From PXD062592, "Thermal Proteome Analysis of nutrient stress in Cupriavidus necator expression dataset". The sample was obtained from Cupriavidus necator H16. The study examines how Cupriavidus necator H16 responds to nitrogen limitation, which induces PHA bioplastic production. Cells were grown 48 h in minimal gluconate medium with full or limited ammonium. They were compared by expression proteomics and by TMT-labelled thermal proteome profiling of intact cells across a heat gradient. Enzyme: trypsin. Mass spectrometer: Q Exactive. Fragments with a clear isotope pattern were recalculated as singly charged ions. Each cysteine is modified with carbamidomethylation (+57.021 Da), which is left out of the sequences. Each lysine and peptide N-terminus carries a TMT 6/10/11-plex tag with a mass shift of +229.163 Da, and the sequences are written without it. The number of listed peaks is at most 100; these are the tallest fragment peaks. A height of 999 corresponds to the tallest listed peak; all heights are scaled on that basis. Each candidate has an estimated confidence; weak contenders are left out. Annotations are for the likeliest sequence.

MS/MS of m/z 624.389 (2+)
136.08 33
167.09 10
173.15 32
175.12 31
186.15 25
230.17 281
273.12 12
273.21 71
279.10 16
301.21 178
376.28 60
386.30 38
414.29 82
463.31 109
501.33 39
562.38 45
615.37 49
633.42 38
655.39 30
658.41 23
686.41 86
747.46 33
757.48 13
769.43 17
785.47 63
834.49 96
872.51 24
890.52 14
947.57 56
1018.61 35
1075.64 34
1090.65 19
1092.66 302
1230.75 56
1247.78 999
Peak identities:
* 376.28 = y1+ +K
* 463.31 = y2+ +S
* 562.38 = y3+ +V
* 633.42 = y4+ +A
* 747.46 = y5+ +N
* 834.49 = y6+ +S
* 947.57 = y7+ +I
* 301.21 = b1+ +A
* 414.29 = b2+ +I
* 501.33 = b3+ +S
* 615.37 = b4+ +N
* 686.41 = b5+ +A
* 785.47 = b6+ +V
* 872.51 = b7+ +S
* 273.21 = a1+
* 386.30 = a2+
* 658.41 = a5+
* 757.48 = a6+
* 1247.78 = prec+
* 273.12 = internal SNA
* 230.17 = whole tag
Sequence: AISNAVSK
Confidence: almost certain, 99%
Next best: n/a
PTMs: only the fixed ones
Chemical formula: C49[13C]8H100N12[15N]2O16
Matched intensity: 79%
Bonds covered: 7 of 7
From protein: Fructose-1,6-bisphosphatase class 1 1 (fbp1, Q0KCY0)
Position in protein: 37-44
Stretches of unproven order: none